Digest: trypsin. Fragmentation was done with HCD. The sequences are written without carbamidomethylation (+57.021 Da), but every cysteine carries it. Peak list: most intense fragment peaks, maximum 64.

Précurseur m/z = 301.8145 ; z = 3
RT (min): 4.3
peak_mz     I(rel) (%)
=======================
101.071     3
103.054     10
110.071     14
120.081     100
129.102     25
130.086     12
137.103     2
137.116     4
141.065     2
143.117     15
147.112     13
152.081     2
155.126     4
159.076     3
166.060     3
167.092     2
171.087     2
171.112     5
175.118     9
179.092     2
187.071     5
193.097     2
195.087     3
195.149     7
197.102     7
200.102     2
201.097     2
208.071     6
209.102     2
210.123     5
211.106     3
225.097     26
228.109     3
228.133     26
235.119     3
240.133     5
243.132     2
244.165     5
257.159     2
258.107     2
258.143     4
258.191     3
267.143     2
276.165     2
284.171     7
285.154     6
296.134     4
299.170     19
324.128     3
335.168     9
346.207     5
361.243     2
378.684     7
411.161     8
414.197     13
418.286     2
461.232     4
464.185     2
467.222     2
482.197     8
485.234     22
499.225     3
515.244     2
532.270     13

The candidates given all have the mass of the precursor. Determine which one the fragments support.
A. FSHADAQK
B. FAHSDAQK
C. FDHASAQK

Answer: A, FSHADAQK. Matching b and y ions: 6 for A, 4 for B and 3 for C.

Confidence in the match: almost certain, 99%
Fragment assignments: 101.071 immonium Q | 110.071 immonium H | 120.081 immonium F | 129.102 y1-H2O | 130.086 y1-NH3 | 147.112 y1 | 257.159 y2-H2O | 258.107 int(ADA) | 258.143 y2-NH3 | 296.134 int(SHA) | 324.128 int(HAD) | 335.168 y6^2+ | 346.207 y3 | 378.684 y7^2+ | 411.161 int(SHAD) | 461.232 y4 | 515.244 y5-NH3 | 532.270 y5